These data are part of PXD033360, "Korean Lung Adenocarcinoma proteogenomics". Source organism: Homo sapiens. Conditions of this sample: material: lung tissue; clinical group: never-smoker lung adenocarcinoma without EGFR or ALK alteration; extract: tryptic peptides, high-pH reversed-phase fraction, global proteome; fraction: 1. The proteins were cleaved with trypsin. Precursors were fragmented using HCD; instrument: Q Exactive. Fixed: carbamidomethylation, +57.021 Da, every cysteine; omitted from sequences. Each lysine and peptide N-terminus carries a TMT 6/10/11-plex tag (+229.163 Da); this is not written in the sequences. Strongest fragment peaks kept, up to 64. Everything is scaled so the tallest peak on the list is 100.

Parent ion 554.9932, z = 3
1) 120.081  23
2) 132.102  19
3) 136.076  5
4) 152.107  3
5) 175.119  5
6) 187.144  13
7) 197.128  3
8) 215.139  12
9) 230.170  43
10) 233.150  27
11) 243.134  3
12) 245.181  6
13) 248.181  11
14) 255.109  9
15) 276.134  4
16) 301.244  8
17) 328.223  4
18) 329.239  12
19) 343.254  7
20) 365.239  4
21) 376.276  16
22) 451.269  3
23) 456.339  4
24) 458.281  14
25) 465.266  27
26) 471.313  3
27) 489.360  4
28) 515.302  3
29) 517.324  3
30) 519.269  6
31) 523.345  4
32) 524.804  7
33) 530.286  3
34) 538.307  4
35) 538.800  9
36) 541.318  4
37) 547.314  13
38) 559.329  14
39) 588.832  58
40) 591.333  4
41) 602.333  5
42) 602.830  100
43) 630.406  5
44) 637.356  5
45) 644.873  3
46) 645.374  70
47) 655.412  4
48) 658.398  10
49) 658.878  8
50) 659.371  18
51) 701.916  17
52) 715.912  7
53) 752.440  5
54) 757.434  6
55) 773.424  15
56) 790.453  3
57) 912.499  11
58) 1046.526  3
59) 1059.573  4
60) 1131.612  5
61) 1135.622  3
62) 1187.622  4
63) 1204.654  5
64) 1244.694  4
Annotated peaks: 120.08 is imm F, 132.10 is y1, 215.14 is y2-H2O, 230.17 is cleaved tag, 233.15 is y2, 276.13 is int FQ, 301.24 is a1, 328.22 is y3-H2O, 329.24 is b1, 458.28 is b2, 465.27 is b6++, 530.29 is b7-NH3++, 538.80 is b7++, 541.32 is b3-H2O, 559.33 is b3, 602.83 is b8++, 630.41 is a4, 658.40 is b4, 659.37 is b9++, 715.91 is b10++, 757.43 is b11-H2O++, 773.42 is b5, 912.50 is b6-NH3, 1059.57 is b7-NH3, 1187.62 is b8-NH3, 1204.65 is b8
Proposed peptide: VETVDRFQILTL, very high, 99%
Mods: only the fixed ones | Calculated monoisotopic mass: 1661.9555 Da | Error: +1.4 ppm | Bonds covered: 11 of 11